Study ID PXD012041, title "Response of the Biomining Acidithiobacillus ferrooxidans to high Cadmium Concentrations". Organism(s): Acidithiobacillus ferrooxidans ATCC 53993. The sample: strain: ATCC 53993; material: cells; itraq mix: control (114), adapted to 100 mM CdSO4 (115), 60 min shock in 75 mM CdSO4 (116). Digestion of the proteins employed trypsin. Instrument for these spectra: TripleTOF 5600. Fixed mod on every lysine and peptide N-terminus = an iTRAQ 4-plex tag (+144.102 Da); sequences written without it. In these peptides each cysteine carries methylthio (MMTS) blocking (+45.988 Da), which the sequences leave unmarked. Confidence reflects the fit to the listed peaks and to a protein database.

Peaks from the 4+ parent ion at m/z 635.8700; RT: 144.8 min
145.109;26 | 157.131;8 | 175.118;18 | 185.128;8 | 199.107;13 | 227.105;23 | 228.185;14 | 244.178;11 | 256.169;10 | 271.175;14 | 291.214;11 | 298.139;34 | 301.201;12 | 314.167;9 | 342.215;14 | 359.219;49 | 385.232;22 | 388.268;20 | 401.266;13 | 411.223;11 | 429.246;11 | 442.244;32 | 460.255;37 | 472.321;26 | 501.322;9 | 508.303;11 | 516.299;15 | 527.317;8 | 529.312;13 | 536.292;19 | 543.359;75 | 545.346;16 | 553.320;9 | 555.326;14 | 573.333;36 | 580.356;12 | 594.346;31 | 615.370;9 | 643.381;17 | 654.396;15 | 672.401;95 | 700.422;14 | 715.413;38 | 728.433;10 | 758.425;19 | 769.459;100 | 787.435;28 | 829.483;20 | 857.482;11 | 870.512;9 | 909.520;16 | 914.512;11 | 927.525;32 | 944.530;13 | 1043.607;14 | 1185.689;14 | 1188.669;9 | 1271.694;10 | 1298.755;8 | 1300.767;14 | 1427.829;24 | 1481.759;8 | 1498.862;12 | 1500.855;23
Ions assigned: 769.459 = y7; 672.401 = b5; 543.359 = y5; 715.413 = b10++; 460.255 = b3; 573.333 = b4; 298.139 = int. PEA; 927.525 = y9; 442.244 = b3-H2O; 594.346 = b8++; 787.435 = b6; 145.109 = intact tag; 472.321 = y4; 1500.855 = b11; 227.105 = int. PE; 385.232 = y7++; 175.118 = y1; 909.520 = y9-H2O; 654.396 = b5-H2O; 271.175 = y2-NH3; 1300.767 = b9; 342.215 = y3-NH3; 555.326 = b4-H2O; 199.107 = int. TP; 244.178 = b1; 411.223 = int. PEAL; 870.512 = y8; 185.128 = int. AI
Top hit: VDTLVDQKLEAIGTPEALALR (secure)
Calculated mass: 2539.4465 Da | Mass error: +1.7 ppm | Share of listed intensity explained: 62% | Bonds covered: 15 of 20 | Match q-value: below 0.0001 | Source protein: Transaldolase (tal, A0A2W1K779) | Protein's organism: Acidithiobacillus ferrooxidans | Stretches of unproven order: D2-T3, Q7-K8, P15-E16, L18-L20